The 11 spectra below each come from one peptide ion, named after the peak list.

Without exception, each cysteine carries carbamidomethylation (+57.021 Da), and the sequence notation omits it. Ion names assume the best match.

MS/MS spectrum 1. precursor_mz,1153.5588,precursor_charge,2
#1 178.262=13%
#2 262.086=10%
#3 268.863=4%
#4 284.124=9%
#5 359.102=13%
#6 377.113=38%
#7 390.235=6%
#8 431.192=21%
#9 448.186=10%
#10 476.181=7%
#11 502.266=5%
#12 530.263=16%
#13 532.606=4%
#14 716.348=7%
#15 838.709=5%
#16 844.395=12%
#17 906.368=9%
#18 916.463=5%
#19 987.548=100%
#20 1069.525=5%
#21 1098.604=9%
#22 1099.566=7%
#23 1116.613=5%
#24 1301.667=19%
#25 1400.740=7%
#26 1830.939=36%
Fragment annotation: b2 at 262.086; int. PGE at 284.124; b3-H2O at 359.102; b3 at 377.113; y4 at 390.235; int. PGEF at 431.192; a4 at 448.186; b4 at 476.181; int. PGEFV at 530.263; b8 at 906.368; y10 at 987.548; y17 at 1830.939
Hits: {"CTDVPGEFVWQPGTLTQAATK": "90%"}

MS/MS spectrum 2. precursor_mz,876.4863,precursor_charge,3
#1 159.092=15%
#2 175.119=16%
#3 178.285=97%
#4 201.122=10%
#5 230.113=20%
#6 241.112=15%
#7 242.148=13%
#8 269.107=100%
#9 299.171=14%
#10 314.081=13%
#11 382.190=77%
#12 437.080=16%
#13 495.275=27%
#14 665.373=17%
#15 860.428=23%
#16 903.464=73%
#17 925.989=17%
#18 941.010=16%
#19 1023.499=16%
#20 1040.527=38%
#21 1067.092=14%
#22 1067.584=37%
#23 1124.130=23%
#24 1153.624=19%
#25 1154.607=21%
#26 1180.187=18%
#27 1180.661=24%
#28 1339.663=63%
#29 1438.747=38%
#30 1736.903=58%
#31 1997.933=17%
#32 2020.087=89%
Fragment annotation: y1 at 175.119; int. LS at 201.122; int. QT at 230.113; a2 at 241.112; int. LQ at 242.148; b2 at 269.107; int. GLQ at 299.171; b3 at 382.190; b4 at 495.275; b6 at 665.373; y8 at 903.464; y9-NH3 at 1023.499; y9 at 1040.527; y20^2+ at 1067.092; y22^2+ at 1180.187; y12 at 1339.663; y13 at 1438.747; y16 at 1736.903; y19 at 2020.087
Hits: {"MHILLGLLGLQVGELHGNLSQTQR": "99%"}

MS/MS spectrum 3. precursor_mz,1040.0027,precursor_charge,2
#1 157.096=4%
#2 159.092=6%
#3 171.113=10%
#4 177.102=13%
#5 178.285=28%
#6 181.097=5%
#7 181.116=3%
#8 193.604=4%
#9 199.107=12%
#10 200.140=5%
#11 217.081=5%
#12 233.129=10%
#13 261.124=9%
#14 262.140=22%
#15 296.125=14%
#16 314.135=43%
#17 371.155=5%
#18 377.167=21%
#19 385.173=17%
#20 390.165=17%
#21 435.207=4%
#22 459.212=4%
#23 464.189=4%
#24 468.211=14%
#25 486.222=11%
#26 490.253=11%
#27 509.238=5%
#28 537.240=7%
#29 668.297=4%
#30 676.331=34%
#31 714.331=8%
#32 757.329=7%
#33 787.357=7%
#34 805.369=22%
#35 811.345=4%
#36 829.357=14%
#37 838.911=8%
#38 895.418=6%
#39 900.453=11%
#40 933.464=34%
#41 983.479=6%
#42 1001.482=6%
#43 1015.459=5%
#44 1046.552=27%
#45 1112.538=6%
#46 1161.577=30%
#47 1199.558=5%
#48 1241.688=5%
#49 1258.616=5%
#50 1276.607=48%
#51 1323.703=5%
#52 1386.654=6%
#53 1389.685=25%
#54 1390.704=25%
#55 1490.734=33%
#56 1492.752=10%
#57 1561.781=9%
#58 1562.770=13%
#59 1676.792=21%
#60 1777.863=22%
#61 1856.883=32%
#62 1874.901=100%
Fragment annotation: immonium W at 159.092; int. PT-CO at 171.113; a2 at 177.102; int. PT-H2O at 181.097; int. PT at 199.107; int. TD at 217.081; y2 at 262.140; int. PTD-H2O at 296.125; int. PTD at 314.135; y3 at 377.167; int. PTDA at 385.173; int. PTDAT at 486.222; y4 at 490.253; y5 at 676.331; y6-H2O at 787.357; y6 at 805.369; y14^2+ at 838.911; y7 at 933.464; y8 at 1046.552; y9 at 1161.577; y10-H2O at 1258.616; y10 at 1276.607; b13-NH3 at 1386.654; y11 at 1389.685; y12 at 1490.734; y13 at 1561.781; y14 at 1676.792; y15 at 1777.863; y16-H2O at 1856.883; y16 at 1874.901
Hits: {"GFPTDATLDDIKEWLDDK": "99%"}

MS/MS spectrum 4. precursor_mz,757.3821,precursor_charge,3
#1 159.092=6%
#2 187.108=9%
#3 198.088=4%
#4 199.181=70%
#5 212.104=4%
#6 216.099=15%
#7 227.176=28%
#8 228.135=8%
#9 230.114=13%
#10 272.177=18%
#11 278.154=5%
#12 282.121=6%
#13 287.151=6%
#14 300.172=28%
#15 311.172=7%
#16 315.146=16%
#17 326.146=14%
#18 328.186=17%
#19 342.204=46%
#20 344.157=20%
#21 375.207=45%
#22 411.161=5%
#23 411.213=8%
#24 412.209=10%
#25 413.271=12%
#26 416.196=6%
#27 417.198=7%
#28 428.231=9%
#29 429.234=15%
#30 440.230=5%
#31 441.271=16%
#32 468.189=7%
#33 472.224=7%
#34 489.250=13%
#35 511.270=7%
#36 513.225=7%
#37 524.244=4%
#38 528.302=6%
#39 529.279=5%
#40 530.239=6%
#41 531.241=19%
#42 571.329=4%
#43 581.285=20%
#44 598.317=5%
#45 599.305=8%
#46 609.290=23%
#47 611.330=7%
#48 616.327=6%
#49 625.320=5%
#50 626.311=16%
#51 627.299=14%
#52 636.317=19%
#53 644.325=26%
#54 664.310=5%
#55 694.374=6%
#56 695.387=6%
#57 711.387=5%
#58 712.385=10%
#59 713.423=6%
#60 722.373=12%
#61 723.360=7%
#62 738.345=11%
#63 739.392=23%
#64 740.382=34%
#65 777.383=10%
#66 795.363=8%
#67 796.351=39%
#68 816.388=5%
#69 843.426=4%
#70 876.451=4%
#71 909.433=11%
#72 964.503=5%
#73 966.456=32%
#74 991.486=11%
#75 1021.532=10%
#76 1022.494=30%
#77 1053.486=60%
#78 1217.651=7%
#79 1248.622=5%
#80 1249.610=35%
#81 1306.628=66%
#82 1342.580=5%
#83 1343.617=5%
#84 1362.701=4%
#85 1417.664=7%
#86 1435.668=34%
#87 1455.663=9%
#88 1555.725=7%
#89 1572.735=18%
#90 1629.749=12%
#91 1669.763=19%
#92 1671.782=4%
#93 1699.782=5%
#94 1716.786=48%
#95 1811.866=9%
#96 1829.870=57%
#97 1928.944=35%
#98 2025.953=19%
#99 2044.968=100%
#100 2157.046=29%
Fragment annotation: int. VS at 187.108; a2 at 199.181; int. NP at 212.104; b2 at 227.176; y2 at 278.154; int. SGH at 282.121; int. LDV at 328.186; b3 at 342.204; y3 at 375.207; int. SGHE at 411.161; b4 at 441.271; y4-NH3 at 472.224; y4 at 489.250; b10^2+ at 511.270; y5 at 636.317; y6 at 796.351; y7 at 909.433; b9 at 964.503; y8 at 966.456; b10 at 1021.532; y19^2+ at 1022.494; y9 at 1053.486; b12 at 1217.651; y11 at 1249.610; y12 at 1306.628; y13-H2O at 1417.664; y13 at 1435.668; y14 at 1572.735; y15 at 1629.749; y16 at 1716.786; y17-H2O at 1811.866; y17 at 1829.870; y18 at 1928.944; y19-H2O at 2025.953; y20 at 2157.046
Hits: {"LLDVLSGHEGPVSGLCFNPMK": "99%"}

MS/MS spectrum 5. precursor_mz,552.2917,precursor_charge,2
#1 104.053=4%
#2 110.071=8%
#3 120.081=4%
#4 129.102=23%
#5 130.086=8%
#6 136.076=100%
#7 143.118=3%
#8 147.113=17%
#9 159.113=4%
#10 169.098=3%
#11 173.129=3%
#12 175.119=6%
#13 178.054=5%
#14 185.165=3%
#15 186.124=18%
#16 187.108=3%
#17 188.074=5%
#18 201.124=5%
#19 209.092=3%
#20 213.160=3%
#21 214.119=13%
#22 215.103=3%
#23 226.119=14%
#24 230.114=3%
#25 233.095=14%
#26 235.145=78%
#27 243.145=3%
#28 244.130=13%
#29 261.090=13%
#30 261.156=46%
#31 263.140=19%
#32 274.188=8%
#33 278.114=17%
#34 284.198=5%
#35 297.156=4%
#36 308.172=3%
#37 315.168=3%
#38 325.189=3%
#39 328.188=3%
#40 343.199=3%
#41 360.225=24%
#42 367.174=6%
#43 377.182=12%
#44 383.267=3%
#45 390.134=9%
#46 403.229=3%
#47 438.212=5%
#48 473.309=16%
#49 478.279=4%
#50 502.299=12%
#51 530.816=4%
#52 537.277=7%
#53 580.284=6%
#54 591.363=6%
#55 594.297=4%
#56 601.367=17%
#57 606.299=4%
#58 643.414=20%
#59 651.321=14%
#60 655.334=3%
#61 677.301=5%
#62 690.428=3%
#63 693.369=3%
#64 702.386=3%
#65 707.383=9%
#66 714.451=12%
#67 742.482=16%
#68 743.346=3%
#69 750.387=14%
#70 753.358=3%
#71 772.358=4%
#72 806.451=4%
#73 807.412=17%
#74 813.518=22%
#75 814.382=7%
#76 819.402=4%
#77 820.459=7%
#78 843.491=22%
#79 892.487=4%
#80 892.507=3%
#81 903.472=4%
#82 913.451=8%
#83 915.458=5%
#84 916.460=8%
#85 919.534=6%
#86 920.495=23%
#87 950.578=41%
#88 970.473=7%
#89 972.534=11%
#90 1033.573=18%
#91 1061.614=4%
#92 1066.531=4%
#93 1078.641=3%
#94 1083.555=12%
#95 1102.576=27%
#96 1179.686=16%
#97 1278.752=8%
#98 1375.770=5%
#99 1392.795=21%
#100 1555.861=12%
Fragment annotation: immonium M at 104.053; y1 at 175.119; a2 at 233.095; b2 at 261.090; y2 at 274.188; b3 at 390.134; y3 at 403.229; y4 at 502.299; y5 at 601.367; y6 at 714.451; y7 at 843.491; y8 at 972.534
Hits: {"MEELVVEVR": "90%"}

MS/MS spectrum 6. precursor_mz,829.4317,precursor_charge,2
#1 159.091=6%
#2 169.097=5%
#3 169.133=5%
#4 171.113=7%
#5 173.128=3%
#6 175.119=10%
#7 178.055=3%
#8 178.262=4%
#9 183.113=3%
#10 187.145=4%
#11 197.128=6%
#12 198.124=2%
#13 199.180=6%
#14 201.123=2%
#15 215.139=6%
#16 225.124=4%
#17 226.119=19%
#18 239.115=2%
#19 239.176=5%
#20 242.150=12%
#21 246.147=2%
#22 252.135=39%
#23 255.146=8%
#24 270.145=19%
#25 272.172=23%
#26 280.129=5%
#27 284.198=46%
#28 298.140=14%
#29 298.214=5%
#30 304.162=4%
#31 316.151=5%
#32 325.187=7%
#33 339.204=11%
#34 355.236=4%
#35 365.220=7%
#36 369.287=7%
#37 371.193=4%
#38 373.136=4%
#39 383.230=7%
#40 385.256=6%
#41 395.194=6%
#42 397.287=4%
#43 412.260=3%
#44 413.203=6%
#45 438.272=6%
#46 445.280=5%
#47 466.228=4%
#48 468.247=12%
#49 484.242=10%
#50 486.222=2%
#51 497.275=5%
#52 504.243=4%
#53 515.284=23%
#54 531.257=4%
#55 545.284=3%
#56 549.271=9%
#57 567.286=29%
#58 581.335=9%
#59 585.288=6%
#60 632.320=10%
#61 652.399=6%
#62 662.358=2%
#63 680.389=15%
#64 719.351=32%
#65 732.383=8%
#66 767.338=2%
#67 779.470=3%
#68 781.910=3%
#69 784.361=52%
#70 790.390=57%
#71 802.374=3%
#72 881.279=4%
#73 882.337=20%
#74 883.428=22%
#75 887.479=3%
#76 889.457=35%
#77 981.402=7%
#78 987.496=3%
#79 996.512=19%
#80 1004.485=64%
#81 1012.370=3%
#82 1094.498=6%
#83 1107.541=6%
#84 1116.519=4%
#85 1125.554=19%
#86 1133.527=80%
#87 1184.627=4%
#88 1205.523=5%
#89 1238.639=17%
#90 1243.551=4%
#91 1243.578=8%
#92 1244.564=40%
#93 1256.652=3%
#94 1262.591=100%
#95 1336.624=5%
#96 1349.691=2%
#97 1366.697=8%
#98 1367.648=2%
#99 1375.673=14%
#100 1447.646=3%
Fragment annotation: b2 at 171.113; y1 at 175.119; y2-NH3 at 255.146; y2 at 272.172; b3 at 284.198; int. LIQ at 355.236; int. IQE at 371.193; int. QED at 373.136; y3 at 385.256; int. GLIQ at 412.260; int. IQED at 486.222; y4 at 545.284; y5 at 632.320; y6 at 719.351; y7 at 790.390; y8 at 889.457; y9 at 1004.485; y10 at 1133.527; y11-H2O at 1243.578; y11-NH3 at 1244.564
Hits: {"LGLIQEDVASSCIPR": "99%"}

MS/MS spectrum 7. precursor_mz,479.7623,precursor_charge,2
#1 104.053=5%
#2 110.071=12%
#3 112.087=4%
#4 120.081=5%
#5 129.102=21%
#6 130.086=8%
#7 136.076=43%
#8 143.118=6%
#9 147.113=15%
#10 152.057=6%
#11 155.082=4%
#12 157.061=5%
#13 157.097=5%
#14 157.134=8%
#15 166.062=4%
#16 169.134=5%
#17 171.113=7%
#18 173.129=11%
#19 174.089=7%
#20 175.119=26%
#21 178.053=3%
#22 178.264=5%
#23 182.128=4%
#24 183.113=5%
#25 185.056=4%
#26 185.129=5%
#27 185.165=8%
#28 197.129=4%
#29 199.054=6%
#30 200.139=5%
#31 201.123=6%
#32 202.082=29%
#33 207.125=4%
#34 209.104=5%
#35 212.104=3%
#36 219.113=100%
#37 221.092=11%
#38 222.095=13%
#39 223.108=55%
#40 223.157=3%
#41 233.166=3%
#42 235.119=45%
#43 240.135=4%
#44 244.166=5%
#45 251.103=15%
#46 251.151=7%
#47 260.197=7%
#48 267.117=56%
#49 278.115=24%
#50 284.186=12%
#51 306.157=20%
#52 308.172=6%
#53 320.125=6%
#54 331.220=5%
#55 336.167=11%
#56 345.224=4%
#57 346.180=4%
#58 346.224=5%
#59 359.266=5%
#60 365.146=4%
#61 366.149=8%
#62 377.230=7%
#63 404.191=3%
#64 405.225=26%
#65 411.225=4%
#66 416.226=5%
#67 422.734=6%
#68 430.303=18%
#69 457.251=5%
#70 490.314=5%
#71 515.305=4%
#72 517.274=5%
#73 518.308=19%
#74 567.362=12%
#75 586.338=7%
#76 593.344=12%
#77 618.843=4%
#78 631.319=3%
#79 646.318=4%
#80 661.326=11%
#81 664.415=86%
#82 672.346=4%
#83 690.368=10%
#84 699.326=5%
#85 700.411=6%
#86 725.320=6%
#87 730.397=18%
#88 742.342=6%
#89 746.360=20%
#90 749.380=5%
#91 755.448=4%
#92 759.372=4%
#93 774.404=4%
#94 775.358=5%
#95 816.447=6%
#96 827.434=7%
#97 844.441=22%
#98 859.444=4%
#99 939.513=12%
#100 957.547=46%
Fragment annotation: immonium M at 104.053; immonium H at 110.071; y1-H2O at 129.102; y1-NH3 at 130.086; immonium Y at 136.076; y1 at 147.113; y2 at 260.197; a2 at 267.117; y5^2+ at 284.186; int. PHA at 306.157; int. HAV at 308.172; y3 at 359.266; int. PHAV at 405.225; y4 at 430.303; int. PHAVL at 518.308; y5 at 567.362; y6 at 664.415; b6 at 699.326
Hits: {"YMPHAVLK": "99%"}

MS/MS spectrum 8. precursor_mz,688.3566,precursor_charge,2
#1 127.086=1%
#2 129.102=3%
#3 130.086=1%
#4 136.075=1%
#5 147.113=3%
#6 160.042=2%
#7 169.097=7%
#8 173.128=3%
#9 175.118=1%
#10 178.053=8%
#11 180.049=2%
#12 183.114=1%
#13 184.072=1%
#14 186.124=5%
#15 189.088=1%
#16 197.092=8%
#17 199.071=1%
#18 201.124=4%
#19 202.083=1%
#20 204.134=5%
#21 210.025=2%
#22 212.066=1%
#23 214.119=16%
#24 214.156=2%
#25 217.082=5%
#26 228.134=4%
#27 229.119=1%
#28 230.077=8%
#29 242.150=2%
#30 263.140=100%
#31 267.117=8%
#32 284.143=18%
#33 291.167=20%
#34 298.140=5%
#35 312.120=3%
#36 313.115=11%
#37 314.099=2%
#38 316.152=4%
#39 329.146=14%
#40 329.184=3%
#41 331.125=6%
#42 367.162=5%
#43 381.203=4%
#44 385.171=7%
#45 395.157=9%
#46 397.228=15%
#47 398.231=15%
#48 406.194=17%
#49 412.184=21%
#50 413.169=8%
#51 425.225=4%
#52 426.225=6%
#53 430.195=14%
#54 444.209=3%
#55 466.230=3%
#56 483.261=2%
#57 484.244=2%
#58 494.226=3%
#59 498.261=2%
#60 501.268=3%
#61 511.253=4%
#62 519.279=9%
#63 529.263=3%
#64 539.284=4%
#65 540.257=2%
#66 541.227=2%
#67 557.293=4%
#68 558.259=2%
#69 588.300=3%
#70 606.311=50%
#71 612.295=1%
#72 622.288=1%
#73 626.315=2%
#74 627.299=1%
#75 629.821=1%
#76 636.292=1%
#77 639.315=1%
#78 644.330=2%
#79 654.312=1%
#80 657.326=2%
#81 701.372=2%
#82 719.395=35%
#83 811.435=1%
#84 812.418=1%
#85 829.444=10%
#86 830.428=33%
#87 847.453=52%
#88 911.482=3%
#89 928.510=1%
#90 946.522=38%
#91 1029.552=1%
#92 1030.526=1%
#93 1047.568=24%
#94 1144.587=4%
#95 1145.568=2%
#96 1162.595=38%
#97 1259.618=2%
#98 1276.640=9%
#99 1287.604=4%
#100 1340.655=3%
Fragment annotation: y1-H2O at 129.102; y1-NH3 at 130.086; y1 at 147.113; int. TV-CO at 173.128; int. TV-H2O at 183.114; a2 at 186.124; int. DT-CO at 189.088; b2-NH3 at 197.092; int. DT-H2O at 199.071; int. TV at 201.124; int. ND-CO at 202.083; y2 at 204.134; b2 at 214.119; int. QI-CO at 214.156; int. DT at 217.082; int. VQ at 228.134; int. LD at 229.119; int. ND at 230.077; int. QI at 242.150; y3 at 291.167; int. DTV-H2O at 298.140; b3-NH3 at 312.120; int. NDT-H2O at 313.115; int. DTV at 316.152; b3 at 329.146; int. TVQ at 329.184; int. NDT at 331.125; y4 at 406.194; b4-H2O at 412.184; b4-NH3 at 413.169; b4 at 430.195; int. DTVQ at 444.209; y5-H2O at 501.268; b5-H2O at 511.253; y5 at 519.279; b5 at 529.263; y6-H2O at 588.300; y6 at 606.311; y12-H2O^2+ at 629.821; b6-H2O at 639.315; b6 at 657.326; y7 at 719.395; y8-H2O at 829.444; y8-NH3 at 830.428; y8 at 847.453; y9-H2O at 928.510; y9 at 946.522; y10-H2O at 1029.552; y10 at 1047.568; y11-H2O at 1144.587; y11-NH3 at 1145.568; y11 at 1162.595; y12-NH3 at 1259.618; y12 at 1276.640
Hits: {"VNDTVQISLDSGK": "99%"}

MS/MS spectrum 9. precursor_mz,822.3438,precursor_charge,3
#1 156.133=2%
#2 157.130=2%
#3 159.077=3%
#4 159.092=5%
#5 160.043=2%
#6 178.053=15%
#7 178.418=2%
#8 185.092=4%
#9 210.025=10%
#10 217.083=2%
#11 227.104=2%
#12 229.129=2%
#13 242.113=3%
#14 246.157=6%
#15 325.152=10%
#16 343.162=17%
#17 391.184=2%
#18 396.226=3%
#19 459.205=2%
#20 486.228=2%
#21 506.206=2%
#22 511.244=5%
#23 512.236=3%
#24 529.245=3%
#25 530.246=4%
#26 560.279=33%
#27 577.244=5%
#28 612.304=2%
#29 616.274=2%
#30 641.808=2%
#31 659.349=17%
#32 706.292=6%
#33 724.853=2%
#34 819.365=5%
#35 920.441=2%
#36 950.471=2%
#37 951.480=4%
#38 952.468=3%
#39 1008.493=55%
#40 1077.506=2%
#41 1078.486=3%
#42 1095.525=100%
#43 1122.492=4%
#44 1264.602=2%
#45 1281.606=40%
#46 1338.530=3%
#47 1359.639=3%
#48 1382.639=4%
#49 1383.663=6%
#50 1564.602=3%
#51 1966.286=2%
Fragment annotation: y3 at 391.184; y4 at 506.206; y5 at 577.244; y6 at 706.292; y7 at 819.365; y10 at 1122.492; y12 at 1338.530
Hits: {"ECPGIQDTPESEDSTLEADDEK": "90%"}

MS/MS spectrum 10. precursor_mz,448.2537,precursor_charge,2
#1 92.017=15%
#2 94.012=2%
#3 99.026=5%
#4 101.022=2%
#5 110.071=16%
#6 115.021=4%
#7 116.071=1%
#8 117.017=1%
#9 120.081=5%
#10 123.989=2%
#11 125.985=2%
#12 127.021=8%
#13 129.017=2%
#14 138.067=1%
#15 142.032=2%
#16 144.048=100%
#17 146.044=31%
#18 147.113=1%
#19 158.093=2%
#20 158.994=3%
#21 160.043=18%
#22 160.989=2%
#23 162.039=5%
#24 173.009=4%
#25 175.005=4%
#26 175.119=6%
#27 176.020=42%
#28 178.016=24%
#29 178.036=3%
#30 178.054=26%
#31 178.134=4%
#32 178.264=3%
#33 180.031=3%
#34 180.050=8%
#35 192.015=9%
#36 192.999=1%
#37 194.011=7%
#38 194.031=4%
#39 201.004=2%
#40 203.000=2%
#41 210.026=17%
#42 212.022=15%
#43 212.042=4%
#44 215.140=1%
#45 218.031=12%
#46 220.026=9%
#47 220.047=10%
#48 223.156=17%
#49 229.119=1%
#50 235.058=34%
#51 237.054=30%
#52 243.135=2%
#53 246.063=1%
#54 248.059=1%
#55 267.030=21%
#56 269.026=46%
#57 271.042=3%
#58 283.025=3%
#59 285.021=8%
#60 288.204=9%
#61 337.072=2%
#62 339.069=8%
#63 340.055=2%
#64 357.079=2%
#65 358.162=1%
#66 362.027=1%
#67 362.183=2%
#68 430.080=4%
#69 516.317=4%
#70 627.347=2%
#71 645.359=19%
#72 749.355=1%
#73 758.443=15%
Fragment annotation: immonium H at 110.071; y1-NH3 at 158.093; y1 at 175.119; a2 at 223.156; y2 at 288.204; b3-H2O at 362.183; y4 at 516.317; y5-H2O at 627.347; y5 at 645.359; y6 at 758.443
Hits: {"HIEVELR": "90%"}

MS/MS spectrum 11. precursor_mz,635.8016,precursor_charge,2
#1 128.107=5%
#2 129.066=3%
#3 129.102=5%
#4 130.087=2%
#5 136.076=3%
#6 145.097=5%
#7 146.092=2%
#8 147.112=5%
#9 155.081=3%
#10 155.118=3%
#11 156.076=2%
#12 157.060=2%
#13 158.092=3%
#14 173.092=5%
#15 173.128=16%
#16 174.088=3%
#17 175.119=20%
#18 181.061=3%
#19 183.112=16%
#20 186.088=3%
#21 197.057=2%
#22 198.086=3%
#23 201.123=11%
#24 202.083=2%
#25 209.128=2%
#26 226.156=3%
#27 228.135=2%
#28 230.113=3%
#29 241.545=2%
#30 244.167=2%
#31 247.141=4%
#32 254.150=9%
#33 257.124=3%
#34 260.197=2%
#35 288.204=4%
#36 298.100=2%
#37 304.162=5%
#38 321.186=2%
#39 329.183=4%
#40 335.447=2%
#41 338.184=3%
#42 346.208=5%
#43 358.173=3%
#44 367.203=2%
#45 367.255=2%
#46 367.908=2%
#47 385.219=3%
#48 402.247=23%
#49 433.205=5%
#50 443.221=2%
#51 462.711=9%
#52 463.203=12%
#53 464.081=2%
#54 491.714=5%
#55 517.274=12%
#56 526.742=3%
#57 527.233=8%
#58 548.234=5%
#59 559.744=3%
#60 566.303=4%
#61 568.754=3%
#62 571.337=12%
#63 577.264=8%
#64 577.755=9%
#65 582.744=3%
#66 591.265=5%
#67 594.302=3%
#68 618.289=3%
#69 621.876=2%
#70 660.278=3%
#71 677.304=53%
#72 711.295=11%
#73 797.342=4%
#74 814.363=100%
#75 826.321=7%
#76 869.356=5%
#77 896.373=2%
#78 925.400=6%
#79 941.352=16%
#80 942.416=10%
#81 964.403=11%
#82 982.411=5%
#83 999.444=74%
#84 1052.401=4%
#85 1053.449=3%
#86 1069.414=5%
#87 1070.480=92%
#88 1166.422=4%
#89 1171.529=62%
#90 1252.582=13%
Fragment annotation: int. AG at 129.066; int. TA-CO at 145.097; int. TA-H2O at 155.081; y1-NH3 at 158.092; int. TA at 173.092; a2 at 173.128; y1 at 175.119; b2-H2O at 183.112; int. GQ at 186.088; b2 at 201.123; int. NL at 228.135; int. TAG at 230.113; a3 at 244.167; b3-H2O at 254.150; int. AGQ at 257.124; y2 at 288.204; b4 at 329.183; int. TAGQ at 358.173; y3-NH3 at 385.219; y3 at 402.247; y7-H2O^2+ at 462.711; y7-NH3^2+ at 463.203; y8-NH3^2+ at 491.714; y4 at 517.274; y9-H2O^2+ at 526.742; y9-NH3^2+ at 527.233; a6 at 566.303; y10-NH3^2+ at 577.755; b6 at 594.302; y5-NH3 at 660.278; y5 at 677.304; y6-NH3 at 797.342; y6 at 814.363; b8 at 869.356; y7-NH3 at 925.400; y7 at 942.416; y8-NH3 at 982.411; y8 at 999.444; y9-NH3 at 1053.449; y9 at 1070.480; y10 at 1171.529
Hits: {"VTAGQHCDNLR": "99%"}

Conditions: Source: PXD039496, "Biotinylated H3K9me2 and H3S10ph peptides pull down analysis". The material is from Mus musculus. Mouse spermatogonial stem cells were differentiated in vitro for 48 h by co-culture with testicular somatic cells, and lysates were used for pull-down with biotinylated histone H3 peptides. Unmodified H3, H3K9me2 and H3S10ph peptide baits (three replicates each) were compared to identify modification-specific binding proteins. The digesting enzyme was trypsin. MS used: Orbitrap Fusion Lumos. Fragment peaks have been charge-reduced to 1+ wherever their charge could be determined.